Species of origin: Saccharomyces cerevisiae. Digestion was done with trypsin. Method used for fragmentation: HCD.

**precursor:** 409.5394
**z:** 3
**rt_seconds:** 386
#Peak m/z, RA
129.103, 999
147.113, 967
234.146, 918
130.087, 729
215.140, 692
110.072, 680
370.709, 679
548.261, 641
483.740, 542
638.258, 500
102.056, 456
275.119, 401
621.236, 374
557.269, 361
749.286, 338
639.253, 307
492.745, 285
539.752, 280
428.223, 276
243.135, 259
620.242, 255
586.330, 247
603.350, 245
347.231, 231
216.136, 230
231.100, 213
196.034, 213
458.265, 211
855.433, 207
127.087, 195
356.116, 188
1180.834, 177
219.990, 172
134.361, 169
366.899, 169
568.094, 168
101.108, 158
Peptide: LEEDHQQLSK
Confidence: high, 99%
Mods: none
Calculated mass: 1225.5939 Da
Cleavages seen: 8 of 9
Protein: Large ribosomal subunit protein bL9m (MRPL50, P53724)
Residues: 80-89
Organism: Saccharomyces cerevisiae
Precursor neutral mass: 1225.596 Da
Order not fixed by the main ion series: none
Ion assignments: y1 (147.113); y2 (234.146); y3 (347.231); y5 (603.350); y6^2 (370.709); y7 (855.433); y7^2 (428.223); y8^2 (492.745); y9^2 (557.269); b2 (243.135); y1-H2O (129.103); y1-NH3 (130.087); y2-H2O (216.136); y4-NH3 (458.265); y5-NH3 (586.330); y8-H2O^2 (483.740); y9-H2O^2 (548.261); a2 (215.140); Imm-K (101.108); Imm-E (102.056); Imm-H (110.072)